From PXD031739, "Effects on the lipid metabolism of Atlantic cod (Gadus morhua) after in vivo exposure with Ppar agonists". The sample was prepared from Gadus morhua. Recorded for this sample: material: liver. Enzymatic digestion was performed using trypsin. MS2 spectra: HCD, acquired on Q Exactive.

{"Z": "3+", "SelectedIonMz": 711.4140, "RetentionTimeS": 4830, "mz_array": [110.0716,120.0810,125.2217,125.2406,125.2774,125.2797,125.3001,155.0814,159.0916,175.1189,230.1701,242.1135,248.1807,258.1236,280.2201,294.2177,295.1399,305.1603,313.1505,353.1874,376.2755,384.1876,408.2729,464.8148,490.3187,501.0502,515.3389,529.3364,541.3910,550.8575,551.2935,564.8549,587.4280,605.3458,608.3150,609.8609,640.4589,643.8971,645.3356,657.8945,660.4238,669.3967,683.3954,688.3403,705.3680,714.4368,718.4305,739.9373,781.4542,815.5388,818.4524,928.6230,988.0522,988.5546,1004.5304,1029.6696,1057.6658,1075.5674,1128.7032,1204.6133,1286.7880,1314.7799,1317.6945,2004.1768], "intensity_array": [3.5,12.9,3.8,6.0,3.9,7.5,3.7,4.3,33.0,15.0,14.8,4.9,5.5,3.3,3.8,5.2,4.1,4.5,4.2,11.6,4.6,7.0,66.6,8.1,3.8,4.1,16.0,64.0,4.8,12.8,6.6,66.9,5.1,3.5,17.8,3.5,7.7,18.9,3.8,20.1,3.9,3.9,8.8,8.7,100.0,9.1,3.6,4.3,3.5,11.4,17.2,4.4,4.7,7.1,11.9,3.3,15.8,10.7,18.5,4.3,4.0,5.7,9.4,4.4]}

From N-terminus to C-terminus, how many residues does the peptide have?
A total of 15 residues.

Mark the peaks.
175.1189 (y1), 551.2935 (y5), 608.3150 (y6), 705.3680 (y7), 353.1874 (y7 2+), 818.4524 (y8), 1004.5304 (y9), 1075.5674 (y10), 1204.6133 (y11), 1317.6945 (y12), 587.4280 (b1), 294.2177 (b1 2+), 815.5388 (b3), 408.2729 (b3 2+), 928.6230 (b4), 464.8148 (b4 2+), 1057.6658 (b5), 529.3364 (b5 2+), 1128.7032 (b6), 564.8549 (b6 2+), 1314.7799 (b7), 657.8945 (b7 2+), 714.4368 (b8 2+), 305.1603 (y2-NH3), 688.3403 (y7-NH3), 1029.6696 (a5), 1286.7880 (a7), 155.0814 (int PG), 242.1135 (int PGS), 258.1236 (int AW), 313.1505 (int PGSA), 384.1876 (int PGSAA), 120.0810 (imm F), 159.0916 (imm W), 230.1701 (tag ion)

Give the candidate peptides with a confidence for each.
(tmt)-K(tmt)LDLEAWLPGSAAFR 99%

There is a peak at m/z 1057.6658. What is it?
m/z 1057.6658, ion b5, the first 5 residues (KLDLE), charge 1+.

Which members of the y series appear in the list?
y1, y5, y6, y7, y8, y9, y10, y11 and y12.

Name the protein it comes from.
serine--tRNA ligase (A0A8C4Z3L4), residues 405 to 419.